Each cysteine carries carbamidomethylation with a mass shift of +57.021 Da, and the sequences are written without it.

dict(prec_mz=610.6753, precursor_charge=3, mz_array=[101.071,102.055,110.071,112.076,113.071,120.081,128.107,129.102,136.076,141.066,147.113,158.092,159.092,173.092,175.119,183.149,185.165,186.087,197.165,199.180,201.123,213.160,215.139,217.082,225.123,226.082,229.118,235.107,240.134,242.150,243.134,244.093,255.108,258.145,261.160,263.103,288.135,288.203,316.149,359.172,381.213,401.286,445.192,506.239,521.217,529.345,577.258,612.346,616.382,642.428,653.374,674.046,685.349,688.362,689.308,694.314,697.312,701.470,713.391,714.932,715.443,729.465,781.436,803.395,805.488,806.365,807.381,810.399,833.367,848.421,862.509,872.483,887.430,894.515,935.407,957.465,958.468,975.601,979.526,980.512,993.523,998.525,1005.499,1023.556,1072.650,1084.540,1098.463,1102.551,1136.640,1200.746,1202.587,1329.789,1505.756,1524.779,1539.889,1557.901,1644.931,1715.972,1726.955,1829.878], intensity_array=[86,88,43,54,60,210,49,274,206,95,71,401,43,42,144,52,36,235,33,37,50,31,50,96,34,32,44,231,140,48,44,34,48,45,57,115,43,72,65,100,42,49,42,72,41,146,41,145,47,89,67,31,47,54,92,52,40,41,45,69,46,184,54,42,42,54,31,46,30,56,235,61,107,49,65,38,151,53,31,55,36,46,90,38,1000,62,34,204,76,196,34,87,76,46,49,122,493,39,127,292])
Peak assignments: 175.119 [y1], 288.203 [y2], 401.286 [y3], 529.345 [y4], 642.428 [y5], 805.488 [y6], 862.509 [y7], 975.601 [y8], 1072.650 [y9], 1200.746 [y10], 1329.789 [y11], 714.932 [y12^2], 1557.901 [y13], 1644.931 [y14], 1715.972 [y15], 186.087 [b2], 1539.889 [y13-18], 255.108 [b3-18], 158.092 [a2], 201.123 [int EV-28], 217.082 [int SE], 229.118 [int EV], 240.134 [int EK-18], 242.150 [int LQ], 258.145 [int EK], 316.149 [int SEV], 445.192 [int SEVE], 101.071 [immonium Q], 102.055 [immonium E], 136.076 [immonium Y]
ID: NASEVEKPIGYLQLLR - 0.99
Modified residues: none | Precursor error: -0.3 ppm | Intensity explained: 47% | Precursor neutral mass: 1829.004 Da | Order taken from the database: none

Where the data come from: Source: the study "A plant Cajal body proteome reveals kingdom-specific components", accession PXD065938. The sample derives from Nicotiana benthamiana. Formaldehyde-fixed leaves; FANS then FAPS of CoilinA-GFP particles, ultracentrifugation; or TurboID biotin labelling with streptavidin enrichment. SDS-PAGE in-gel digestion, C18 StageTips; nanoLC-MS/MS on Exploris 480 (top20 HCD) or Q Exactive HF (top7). Recorded for this sample: material: leaf nuclear fractions and isolated Cajal bodies; extract: fluorescence-activated sorted nuclei and particles, crosslink reversed; method: label-free, Orbitrap Exploris 480, top20 HCD; pooled peak list. Peptides were produced with trypsin as the protease. Note that fragments of known charge are reported as if singly charged.